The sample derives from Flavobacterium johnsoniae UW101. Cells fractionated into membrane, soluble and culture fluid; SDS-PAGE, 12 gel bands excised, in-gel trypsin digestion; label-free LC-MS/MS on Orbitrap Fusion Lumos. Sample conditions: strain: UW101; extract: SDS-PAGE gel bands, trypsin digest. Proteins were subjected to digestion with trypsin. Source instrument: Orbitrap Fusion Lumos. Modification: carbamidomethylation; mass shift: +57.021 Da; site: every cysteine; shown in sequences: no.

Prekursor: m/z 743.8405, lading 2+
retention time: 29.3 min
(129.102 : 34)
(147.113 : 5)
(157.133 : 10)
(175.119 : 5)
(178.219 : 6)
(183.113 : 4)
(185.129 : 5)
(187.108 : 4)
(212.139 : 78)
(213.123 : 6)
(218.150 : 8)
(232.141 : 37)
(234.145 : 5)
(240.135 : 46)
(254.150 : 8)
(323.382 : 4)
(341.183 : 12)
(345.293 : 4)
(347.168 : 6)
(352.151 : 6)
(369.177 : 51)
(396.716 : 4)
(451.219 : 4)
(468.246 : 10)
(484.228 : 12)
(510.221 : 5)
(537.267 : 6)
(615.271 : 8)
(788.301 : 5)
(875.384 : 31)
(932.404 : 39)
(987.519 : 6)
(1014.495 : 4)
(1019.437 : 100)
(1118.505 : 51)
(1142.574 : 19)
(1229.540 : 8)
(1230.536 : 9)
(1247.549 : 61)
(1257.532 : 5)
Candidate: [+26.0157]-NVEVSGPYMHDGR - low
Annotated peaks:
(129.102 : 34) (unassigned)
(147.113 : 5) (unassigned)
(157.133 : 10) (unassigned)
(175.119 : 5) (y1)
(178.219 : 6) (unassigned)
(183.113 : 4) (unassigned)
(185.129 : 5) (unassigned)
(187.108 : 4) (internal VS)
(212.139 : 78) (a2)
(213.123 : 6) (unassigned)
(218.150 : 8) (unassigned)
(232.141 : 37) (y2)
(234.145 : 5) (unassigned)
(240.135 : 46) (b2)
(254.150 : 8) (unassigned)
(323.382 : 4) (unassigned)
(341.183 : 12) (a3)
(345.293 : 4) (unassigned)
(347.168 : 6) (y3)
(352.151 : 6) (b3-NH3)
(369.177 : 51) (b3)
(396.716 : 4) (unassigned)
(451.219 : 4) (b4-NH3)
(468.246 : 10) (b4)
(484.228 : 12) (y4)
(510.221 : 5) (y9++)
(537.267 : 6) (b5-H2O)
(615.271 : 8) (y5)
(788.301 : 5) (unassigned)
(875.384 : 31) (y7)
(932.404 : 39) (y8)
(987.519 : 6) (unassigned)
(1014.495 : 4) (unassigned)
(1019.437 : 100) (y9)
(1118.505 : 51) (y10)
(1142.574 : 19) (unassigned)
(1229.540 : 8) (y11-H2O)
(1230.536 : 9) (y11-H2O iso1)
(1247.549 : 61) (y11)
(1257.532 : 5) (unassigned)